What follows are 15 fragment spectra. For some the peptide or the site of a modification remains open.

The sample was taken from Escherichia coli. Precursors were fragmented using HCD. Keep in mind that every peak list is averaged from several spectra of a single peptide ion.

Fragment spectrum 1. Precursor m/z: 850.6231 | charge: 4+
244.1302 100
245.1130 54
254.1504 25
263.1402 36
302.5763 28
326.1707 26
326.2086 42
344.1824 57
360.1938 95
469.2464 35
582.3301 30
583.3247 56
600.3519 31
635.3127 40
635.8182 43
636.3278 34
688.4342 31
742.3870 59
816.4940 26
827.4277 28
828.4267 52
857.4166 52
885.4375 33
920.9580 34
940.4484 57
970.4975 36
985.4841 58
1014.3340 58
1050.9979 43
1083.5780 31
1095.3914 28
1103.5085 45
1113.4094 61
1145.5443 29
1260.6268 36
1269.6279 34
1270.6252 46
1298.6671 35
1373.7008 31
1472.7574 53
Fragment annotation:
742.3870	y5
857.4166	y6
970.4975	y7
1083.5780	y8
1298.6671	y10
885.4375	y14^2+
920.9580	y15^2+
985.4841	y16^2+
1050.9979	y17^2+
1014.3340	b13
1113.4094	b14
1095.3914	b14-18
Leading candidate: GGPDGGDGGDGGDVWMEADENLNTLIDYRFEK, fairly confident, 90%

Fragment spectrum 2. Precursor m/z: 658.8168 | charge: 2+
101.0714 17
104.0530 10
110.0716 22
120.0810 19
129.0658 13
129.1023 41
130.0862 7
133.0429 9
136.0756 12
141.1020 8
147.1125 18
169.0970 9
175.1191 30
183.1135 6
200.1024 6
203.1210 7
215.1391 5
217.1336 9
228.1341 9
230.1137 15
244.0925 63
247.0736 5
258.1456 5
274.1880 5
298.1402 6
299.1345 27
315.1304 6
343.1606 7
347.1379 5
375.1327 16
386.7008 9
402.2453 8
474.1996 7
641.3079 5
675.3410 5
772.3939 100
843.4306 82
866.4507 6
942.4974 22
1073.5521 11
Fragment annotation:
175.1191	y1
274.1880	y2
402.2453	y4
675.3410	y7
772.3939	y8
386.7008	y8^2+
843.4306	y9
942.4974	y10
129.0658	b2
244.0925	b3
375.1327	b4
474.1996	b5
101.0714	a2
347.1379	a4
141.1020	int AP-28
169.0970	int AP
228.1341	int GAV
247.0736	int DM
315.1304	int GEGA
104.0530	imm. M
Leading candidate: GADMVAPSGEGAVR, confident, 99%

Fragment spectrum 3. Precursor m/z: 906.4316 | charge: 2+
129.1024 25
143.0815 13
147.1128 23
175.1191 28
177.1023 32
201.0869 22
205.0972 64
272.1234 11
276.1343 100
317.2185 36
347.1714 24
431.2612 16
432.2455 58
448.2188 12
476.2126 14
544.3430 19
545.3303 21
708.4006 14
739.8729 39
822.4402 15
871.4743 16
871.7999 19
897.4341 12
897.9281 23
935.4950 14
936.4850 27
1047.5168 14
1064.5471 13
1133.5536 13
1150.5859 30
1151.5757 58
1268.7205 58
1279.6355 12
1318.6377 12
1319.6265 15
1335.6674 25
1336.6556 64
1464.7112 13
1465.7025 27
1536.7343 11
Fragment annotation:
147.1128	y1
317.2185	y3
432.2455	y4
545.3303	y5
708.4006	y6
822.4402	y7
936.4850	y8
1064.5471	y9
1151.5757	y10
1279.6355	y11
1336.6556	y12
1465.7025	y13
1536.7343	y14
205.0972	b2
276.1343	b3
347.1714	b4
476.2126	b5
129.1024	y1-18
1047.5168	y9-17
1133.5536	y10-18
1318.6377	y12-18
1319.6265	y12-17
177.1023	a2
448.2188	a5
897.4341	prec-18^2+
897.9281	prec-17^2+
143.0815	int AA
201.0869	int AE
272.1234	int AAE
Leading candidate: GFAAEGQSQNNYLN[Deamidated]GLK, confident, 99%

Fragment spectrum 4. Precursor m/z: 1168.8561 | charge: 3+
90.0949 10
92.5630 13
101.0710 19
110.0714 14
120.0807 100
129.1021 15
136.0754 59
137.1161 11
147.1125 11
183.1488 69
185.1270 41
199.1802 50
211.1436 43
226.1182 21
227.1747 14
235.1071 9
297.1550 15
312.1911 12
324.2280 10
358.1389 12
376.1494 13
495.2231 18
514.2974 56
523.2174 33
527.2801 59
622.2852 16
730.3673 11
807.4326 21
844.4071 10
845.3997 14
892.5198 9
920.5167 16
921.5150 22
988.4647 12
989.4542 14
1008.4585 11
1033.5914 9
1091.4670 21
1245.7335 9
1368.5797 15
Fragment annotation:
147.1125	y1
514.2974	y5
730.3673	y7
845.3997	y8
1008.4585	y9
376.1494	b3
523.2174	b4
622.2852	b5
129.1021	y1-18
358.1389	b3-18
495.2231	a4
297.1550	int PQA
101.0710	imm. Q
110.0714	imm. H
120.0807	imm. F
136.0754	imm. Y
Leading candidate: E[Glu->pyro-Glu]TYFVALDDTGHVINSGYQTCAEYDTDPQAAK, fairly confident, 90%

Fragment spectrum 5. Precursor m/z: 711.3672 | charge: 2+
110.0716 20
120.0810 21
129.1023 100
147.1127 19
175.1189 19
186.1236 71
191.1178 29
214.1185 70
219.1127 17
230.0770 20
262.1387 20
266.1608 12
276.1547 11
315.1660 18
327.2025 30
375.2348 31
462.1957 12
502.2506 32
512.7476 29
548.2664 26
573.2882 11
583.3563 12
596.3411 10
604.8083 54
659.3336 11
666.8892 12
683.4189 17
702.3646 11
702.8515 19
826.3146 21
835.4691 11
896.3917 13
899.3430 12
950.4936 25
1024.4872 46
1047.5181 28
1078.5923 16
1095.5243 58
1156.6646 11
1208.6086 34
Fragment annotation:
147.1127	y1
262.1387	y2
230.0770	b3
129.1023	y1-18
702.3646	prec-18^2+
702.8515	prec-17^2+
120.0810	imm. F
Leading candidate: GGDIKDFAN[Deamidated]LKDK, fairly confident, 90%

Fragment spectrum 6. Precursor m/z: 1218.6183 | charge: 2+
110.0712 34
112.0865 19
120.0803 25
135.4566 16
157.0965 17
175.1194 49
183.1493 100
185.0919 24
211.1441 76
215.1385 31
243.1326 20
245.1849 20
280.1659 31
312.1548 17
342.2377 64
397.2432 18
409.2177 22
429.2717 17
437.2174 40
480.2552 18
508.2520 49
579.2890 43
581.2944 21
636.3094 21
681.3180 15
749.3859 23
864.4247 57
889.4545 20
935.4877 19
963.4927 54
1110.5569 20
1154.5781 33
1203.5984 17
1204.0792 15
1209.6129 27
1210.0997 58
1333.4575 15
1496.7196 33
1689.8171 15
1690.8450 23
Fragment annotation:
245.1849	y2
342.2377	y3
429.2717	y4
437.2174	b4
508.2520	b5
579.2890	b6
636.3094	b7
749.3859	b8
864.4247	b9
963.4927	b10
1110.5569	b11
1496.7196	b14
1689.8171	b16-17
409.2177	a4
480.2552	a5
935.4877	a10
1209.6129	prec-18^2+
1210.0997	prec-17^2+
157.0965	int SP-28
183.1493	int PL-28
185.0919	int SP
211.1441	int PL
215.1385	int EI-28
243.1326	int EI
397.2432	int PLSV
110.0712	imm. H
120.0803	imm. F
1690.8450	b16-17 isotope
Leading candidate: GEIHAAGLDVFEQEPLSVDSPLL, confident, 99%

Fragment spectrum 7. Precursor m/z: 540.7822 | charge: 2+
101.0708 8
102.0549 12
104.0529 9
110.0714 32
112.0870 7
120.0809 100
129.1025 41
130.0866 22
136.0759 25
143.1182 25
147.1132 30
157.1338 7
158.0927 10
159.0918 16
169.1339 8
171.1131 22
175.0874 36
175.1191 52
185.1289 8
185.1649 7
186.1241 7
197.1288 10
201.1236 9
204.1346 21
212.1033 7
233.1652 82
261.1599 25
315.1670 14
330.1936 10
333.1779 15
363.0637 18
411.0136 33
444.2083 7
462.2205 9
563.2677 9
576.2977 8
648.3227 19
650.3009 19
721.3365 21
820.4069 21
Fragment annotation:
147.1132	y1
204.1346	y2
333.1779	y3
462.2205	y4
563.2677	y5
650.3009	y6
721.3365	y7
820.4069	y8
261.1599	b2
129.1025	y1-18
130.0866	y1-17
186.1241	y2-18
315.1670	y3-18
444.2083	y4-18
233.1652	a2
143.1182	int VA-28
171.1131	int VA
102.0549	imm. E
120.0809	imm. F
Leading candidate: FIVASTEEGK, confident, 99%

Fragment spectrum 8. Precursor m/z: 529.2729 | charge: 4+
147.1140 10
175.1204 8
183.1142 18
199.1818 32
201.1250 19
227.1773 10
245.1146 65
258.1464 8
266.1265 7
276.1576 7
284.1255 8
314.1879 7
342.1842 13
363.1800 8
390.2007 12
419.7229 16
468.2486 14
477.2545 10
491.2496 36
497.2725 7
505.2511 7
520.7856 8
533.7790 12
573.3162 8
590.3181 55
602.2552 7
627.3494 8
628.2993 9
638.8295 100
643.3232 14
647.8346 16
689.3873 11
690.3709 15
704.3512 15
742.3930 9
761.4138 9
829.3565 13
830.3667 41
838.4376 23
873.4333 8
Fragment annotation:
147.1140	y1
276.1576	y2
390.2007	y3
491.2496	y4
590.3181	y5
689.3873	y6
647.8346	b12^2+
497.2725	b9-18^2+
638.8295	b12-18^2+
704.3512	b13-18^2+
201.1250	a2
258.1464	a3
284.1255	int PAD
Leading candidate: EVGTFAHRLPADMVVTNEK, fairly confident, 90%

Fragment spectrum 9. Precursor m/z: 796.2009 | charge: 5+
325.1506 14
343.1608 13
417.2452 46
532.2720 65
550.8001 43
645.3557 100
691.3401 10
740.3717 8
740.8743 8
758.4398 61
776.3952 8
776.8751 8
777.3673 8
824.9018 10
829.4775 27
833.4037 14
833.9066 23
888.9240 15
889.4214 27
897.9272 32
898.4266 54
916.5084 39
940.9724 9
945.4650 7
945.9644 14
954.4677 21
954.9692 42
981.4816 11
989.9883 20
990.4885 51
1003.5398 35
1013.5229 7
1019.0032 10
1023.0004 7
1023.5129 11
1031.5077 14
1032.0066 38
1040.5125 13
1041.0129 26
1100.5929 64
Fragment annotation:
417.2452	y3
532.2720	y4
645.3557	y5
758.4398	y6
829.4775	y7
916.5084	y8
1003.5398	y9
1100.5929	y10
550.8001	y10^2+
776.8751	b14-18^2+
777.3673	b14-17^2+
343.1608	int PSSA
Leading candidate: GGARHM[Oxidation]RELLTQM[Oxidation]GHLYGHVADELATPSSAILDIER, tentative, 60%

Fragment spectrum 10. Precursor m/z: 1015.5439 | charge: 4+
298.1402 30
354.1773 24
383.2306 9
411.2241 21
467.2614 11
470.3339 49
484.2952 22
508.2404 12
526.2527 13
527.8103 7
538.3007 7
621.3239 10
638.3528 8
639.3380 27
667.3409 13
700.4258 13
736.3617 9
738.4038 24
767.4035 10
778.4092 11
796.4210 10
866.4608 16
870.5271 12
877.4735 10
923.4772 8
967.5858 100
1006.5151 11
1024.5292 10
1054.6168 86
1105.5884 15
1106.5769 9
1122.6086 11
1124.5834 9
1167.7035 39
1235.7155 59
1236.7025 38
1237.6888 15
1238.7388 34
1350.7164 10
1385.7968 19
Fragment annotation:
470.3339	y4
700.4258	y6
870.5271	y8
967.5858	y9
484.2952	y9^2+
1054.6168	y10
527.8103	y10^2+
1167.7035	y11
1238.7388	y12
1385.7968	y13
526.2527	b5
639.3380	b6
738.4038	b7
866.4608	b9
923.4772	b10
1024.5292	b11
1236.7025	b13
508.2404	b5-18
621.3239	b6-18
1006.5151	b11-18
1105.5884	b12-18
298.1402	int PEA
354.1773	int PQQ
411.2241	int PEAI
467.2614	int PQQL
538.3007	int PQQLA
667.3409	int PQQLAE
1106.5769	b12-18 isotope
1237.6888	b13 isotope
Leading candidate: EVPEAIVGAGTVLN[Deamidated]PQQLAEVTEAGAQFAISPGLTEPLLK, fairly confident, 85%

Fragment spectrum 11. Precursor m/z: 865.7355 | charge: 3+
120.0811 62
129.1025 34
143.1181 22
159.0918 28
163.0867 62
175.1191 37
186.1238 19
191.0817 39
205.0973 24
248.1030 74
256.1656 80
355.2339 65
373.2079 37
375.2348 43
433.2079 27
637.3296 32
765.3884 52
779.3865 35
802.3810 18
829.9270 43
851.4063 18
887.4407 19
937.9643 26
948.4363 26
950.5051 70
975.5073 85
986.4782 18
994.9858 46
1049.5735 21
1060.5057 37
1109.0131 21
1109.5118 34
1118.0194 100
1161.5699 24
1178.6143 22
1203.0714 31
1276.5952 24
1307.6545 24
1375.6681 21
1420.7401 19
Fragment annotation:
175.1191	y1
375.2348	y3
637.3296	y5
765.3884	y6
950.5051	y8
1049.5735	y9
1178.6143	y10
1307.6545	y11
1420.7401	y12
205.0973	b2
433.2079	b4
120.0811	imm. F
Leading candidate: FGIDM[Oxidation]N[Deamidated]TDYTLEEVGKQFDVTR, confident, 99%

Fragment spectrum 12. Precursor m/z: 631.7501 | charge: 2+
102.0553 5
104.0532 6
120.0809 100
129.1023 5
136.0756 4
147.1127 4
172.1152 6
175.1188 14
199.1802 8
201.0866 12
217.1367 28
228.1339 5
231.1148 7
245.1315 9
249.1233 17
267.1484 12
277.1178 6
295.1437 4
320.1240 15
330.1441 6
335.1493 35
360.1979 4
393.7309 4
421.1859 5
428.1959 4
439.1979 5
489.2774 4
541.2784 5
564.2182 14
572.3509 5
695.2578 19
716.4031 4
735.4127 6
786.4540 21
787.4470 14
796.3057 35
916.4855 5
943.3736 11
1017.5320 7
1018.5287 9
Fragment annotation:
175.1188	y1
335.1493	y2
564.2182	y4
695.2578	y5
796.3057	y6
943.3736	y7
320.1240	b3
231.1148	int FT-18
249.1233	int FT
267.1484	int FF-28
295.1437	int FF
104.0532	imm. M
120.0809	imm. F
Leading candidate: GDFFTMNDC[Carbamidomethyl]R, confident, 99%

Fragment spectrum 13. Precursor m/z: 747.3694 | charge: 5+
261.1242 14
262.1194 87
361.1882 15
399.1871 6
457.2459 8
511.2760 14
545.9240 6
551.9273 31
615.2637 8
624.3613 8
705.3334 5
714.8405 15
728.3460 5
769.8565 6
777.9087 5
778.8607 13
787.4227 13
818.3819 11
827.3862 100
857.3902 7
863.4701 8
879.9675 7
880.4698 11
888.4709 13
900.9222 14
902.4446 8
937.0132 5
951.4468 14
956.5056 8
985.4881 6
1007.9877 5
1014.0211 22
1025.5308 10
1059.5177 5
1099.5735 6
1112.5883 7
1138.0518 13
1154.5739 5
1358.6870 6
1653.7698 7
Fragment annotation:
511.2760	y4
624.3613	y5
787.4227	y6
888.4709	y7
1025.5308	y8
1154.5739	y9
778.8607	y13^2+
1653.7698	y14
827.3862	y14^2+
551.9273	y14^3+
900.9222	y15^2+
951.4468	y16^2+
1007.9877	y17^2+
1138.0518	y19^2+
1059.5177	y27^3+
262.1194	b2
361.1882	b3
705.3334	y12-18^2+
769.8565	y13-18^2+
818.3819	y14-18^2+
261.1242	int PY
399.1871	int PVSD
615.2637	int PVSDTD
Leading candidate: FNVPVSDTDIEKLPYITFPEGSEEHTYLHAQR, fairly confident, 90%

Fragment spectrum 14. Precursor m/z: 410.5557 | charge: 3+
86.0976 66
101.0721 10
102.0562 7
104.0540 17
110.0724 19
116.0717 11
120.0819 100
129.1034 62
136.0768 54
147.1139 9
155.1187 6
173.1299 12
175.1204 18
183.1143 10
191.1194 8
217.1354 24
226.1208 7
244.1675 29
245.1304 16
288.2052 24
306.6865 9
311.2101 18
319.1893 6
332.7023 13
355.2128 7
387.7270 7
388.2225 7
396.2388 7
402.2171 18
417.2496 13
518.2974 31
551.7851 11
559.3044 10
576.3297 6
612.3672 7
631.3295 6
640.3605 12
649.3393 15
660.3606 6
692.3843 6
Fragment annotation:
147.1139	y1
244.1675	y2
129.1034	y1-18
191.1194	a2
86.0976	imm. L/I
102.0562	imm. E
110.0724	imm. H
120.0819	imm. F
Leading candidate: FASHSTIELPK, tentative, 60%

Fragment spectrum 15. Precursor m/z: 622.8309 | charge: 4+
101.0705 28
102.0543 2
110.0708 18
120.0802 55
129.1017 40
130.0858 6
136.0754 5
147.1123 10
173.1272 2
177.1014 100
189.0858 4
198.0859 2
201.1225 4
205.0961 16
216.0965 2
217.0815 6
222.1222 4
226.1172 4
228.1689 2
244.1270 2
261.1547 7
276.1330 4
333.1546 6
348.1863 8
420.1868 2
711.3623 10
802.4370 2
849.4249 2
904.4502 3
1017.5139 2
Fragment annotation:
147.1123	y1
261.1547	y2
348.1863	y3
711.3623	y6
205.0961	b2
333.1546	b3
420.1868	b4
904.4502	b8
129.1017	y1-18
130.0858	y1-17
244.1270	y2-17
177.1014	a2
173.1272	int SL-28
189.0858	int SE-28
198.0859	int QS-18
201.1225	int SL
216.0965	int QS
217.0815	int SE
228.1689	int VK
276.1330	int FQ
101.0705	imm. Q
102.0543	imm. E
110.0708	imm. H
120.0802	imm. F
136.0754	imm. Y
Leading candidate: GFQSEVKQLLHLM[Oxidation]IHSLYSNK, fairly confident, 90%